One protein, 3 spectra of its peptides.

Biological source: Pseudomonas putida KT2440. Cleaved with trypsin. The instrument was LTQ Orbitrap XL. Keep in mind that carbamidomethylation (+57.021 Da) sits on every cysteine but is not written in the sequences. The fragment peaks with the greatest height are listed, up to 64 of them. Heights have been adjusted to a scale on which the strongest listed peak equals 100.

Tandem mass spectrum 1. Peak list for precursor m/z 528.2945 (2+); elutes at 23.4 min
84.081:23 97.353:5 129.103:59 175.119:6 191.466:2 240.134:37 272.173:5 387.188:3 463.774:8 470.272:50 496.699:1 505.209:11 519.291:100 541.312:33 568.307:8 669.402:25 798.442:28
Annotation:
- 84.081: Imm-K-NH3
- 175.119: y1
- 240.134: b2-H2O
- 272.173: y2
- 387.188: b3
- 463.774: y8^2+
- 470.272: y4
- 519.291: precursor-H2O^2+
- 541.312: y5
- 568.307: b5-H2O
- 669.402: y6
- 798.442: y7
Candidates:
- EKEKAPTPR: very strong, 99%

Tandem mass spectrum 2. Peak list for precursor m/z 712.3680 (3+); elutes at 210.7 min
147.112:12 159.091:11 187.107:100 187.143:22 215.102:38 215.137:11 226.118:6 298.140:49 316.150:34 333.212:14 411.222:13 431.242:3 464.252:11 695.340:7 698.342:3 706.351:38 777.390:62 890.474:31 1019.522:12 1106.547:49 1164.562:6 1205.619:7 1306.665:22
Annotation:
- 147.112: y1
- 187.107: a2
- 187.143: TI-CO internal
- 215.102: b2
- 215.137: TI internal
- 298.140: b3-H2O
- 316.150: b3
- 333.212: y3
- 411.222: b4-H2O
- 464.252: y4
- 706.351: y6
- 777.390: y7
- 890.474: y8
- 1019.522: y9
- 1106.547: y10
- 1205.619: y11
- 1306.665: y12
Candidates:
- DVTIGETITVSELANQMSVK: very strong, 99%

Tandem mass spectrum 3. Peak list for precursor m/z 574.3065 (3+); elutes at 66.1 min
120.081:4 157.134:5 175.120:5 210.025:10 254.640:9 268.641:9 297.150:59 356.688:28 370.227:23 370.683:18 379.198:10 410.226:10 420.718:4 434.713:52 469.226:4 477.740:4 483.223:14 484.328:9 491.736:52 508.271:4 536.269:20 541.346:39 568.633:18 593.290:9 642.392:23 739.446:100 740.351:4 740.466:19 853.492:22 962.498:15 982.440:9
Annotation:
- 120.081: Imm-F
- 175.120: y1
- 268.641: b4^2+
- 297.150: b5^2+
- 370.227: y7^2+
- 370.683: b6^2+
- 434.713: b7^2+
- 483.223: b8-NH3^2+
- 484.328: y4
- 491.736: b8^2+
- 536.269: b4
- 541.346: y5
- 568.633: precursor-NH3^3+
- 593.290: b5
- 642.392: y6
- 739.446: y7
- 740.351: b6
- 853.492: y8
Candidates:
- RNQHGFQNPTGPVIR: very strong, 99%

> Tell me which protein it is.
Translation initiation factor IF-2 (infB, Q88DV7).

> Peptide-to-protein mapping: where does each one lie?
EKEKAPTPR (217-225), RNQHGFQNPTGPVIR (251-265), DVTIGETITVSELANQMSVK (266-285).

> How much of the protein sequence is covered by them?
Sequence coverage: 44/846 residues, 5%.